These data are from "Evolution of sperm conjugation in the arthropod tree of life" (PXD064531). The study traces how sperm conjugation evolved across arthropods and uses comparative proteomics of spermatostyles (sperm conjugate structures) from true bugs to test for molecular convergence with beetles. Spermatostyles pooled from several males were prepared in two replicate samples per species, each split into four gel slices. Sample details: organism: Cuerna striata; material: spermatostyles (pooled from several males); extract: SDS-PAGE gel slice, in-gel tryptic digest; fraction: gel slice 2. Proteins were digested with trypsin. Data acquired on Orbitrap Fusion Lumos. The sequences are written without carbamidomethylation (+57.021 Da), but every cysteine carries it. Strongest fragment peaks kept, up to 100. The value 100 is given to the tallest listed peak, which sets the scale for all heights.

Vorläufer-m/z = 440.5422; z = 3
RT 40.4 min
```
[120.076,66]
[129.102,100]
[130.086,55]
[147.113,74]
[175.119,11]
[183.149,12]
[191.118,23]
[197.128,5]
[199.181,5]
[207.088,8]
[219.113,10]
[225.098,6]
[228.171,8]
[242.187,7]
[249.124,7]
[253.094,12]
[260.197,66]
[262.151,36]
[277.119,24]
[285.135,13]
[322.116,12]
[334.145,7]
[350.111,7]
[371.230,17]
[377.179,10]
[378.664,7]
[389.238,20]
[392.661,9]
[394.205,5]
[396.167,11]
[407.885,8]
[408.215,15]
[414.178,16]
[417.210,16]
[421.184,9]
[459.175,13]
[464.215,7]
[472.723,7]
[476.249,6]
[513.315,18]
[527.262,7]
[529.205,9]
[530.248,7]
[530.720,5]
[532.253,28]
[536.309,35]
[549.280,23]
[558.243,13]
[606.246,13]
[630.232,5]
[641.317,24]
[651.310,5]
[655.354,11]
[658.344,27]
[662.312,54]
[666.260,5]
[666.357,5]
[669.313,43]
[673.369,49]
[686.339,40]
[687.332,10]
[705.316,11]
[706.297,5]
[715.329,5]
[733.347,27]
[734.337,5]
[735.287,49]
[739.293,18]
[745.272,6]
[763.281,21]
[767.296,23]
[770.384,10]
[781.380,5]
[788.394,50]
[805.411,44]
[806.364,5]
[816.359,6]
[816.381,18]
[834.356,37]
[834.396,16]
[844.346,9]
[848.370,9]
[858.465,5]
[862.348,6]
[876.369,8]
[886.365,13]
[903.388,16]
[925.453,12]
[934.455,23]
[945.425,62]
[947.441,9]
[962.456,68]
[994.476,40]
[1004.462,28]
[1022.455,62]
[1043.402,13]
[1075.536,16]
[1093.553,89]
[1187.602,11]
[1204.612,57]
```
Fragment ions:
y1 +K 147.113
y2 +I 260.197
y3 +E 389.238
y4 +F 536.309
y5 +H 673.369
y6 +D 788.394
y7 +H 925.453
b2 +KV 228.171
b6++ 392.661
b8++ +FE 530.720
y1-H2O 129.102
y1-NH3 130.086
y2-H2O 242.187
y3-H2O 371.230
y5-H2O 655.354
y6-H2O 770.384
y8-H3PO4 994.476
y9-H3PO4 1093.553
b5-H3PO4 549.280
b5-NH3 630.232
b6-H3PO4 686.339
b6-NH3 767.296
b7-H3PO4++ 417.210
b8-H3PO4 962.456
b8-NH3 1043.402
b9-H3PO4 1075.536
precursor-H3PO4+++ 407.885
internal HFE-H2O 396.167
internal HFE 414.178
internal HFEI 527.262
internal DHFE 529.205
Peptide: KVS(ph)HDHFEIK
Conf.: almost certain, 98%
Modified residues: phosphorylation on S3
Formula: C56H87N16O19P
Theoretical neutral mass: 1318.6071 Da
Share of listed intensity explained: 43%
Cleavages seen: 8 of 9
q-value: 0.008
Protein: DUF4795 domain-containing protein (g.27942, A0A1B6GVF0)
Position in protein: 315-324
Residues whose order the peaks leave open: K1-V2